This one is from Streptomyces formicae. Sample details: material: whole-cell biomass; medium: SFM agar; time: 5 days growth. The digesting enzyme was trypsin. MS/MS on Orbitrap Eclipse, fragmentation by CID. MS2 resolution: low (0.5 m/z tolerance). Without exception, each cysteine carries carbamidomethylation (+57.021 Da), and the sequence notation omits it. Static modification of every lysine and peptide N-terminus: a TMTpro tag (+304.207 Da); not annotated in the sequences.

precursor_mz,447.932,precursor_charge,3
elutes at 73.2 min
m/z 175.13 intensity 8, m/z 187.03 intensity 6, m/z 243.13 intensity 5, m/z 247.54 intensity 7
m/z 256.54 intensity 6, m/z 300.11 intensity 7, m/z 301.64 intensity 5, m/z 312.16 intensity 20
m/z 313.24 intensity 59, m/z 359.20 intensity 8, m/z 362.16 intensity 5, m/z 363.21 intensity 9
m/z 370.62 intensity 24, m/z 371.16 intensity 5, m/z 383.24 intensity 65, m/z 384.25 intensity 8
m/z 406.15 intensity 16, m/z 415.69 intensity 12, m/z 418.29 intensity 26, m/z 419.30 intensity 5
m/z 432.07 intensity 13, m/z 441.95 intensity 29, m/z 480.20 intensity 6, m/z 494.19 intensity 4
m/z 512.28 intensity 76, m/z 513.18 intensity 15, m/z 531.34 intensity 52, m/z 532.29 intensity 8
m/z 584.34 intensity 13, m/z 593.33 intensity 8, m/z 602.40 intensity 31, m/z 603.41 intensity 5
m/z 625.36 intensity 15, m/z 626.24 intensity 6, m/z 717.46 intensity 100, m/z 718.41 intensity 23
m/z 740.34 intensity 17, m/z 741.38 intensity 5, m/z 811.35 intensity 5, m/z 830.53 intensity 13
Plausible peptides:
- LLADLEAHR (prob. 0.99)
Mods: only the fixed ones
Chemical formula: C53[13C]7H101N15[15N]2O17
Explained intensity: 91%
Backbone bonds with an ion: 8 of 8
Source protein: Peptidase M24 domain-containing protein (KY5_3992, A0A291QB20)
Location: 125-133
Species: Streptomyces formicae
Residues whose order the peaks leave open: none
Fragment ions: 175.13: y1+ | 256.54: y4++ | 312.16: y2+ | 313.24: y5++ | 359.20: b4++ | 370.62: y6++ | 383.24: y3+ | 384.25: y3+ 13C | 406.15: y7++ | 415.69: b5++ | 418.29: b1+ | 419.30: b1+ 13C | 441.95: p-H2O+++ | 480.20: b6++ | 494.19: y4-H2O+ | 512.28: y4+ | 513.18: y4+ 13C | 531.34: b2+ | 532.29: b2+ 13C | 584.34: b8++ or b3-H2O+ | 602.40: b3+ | 603.41: b3+ 13C | 625.36: y5+ | 626.24: y5+ 13C | 717.46: b4+ | 718.41: b4+ 13C | 740.34: y6+ | 741.38: y6+ 13C | 811.35: y7+ | 830.53: b5+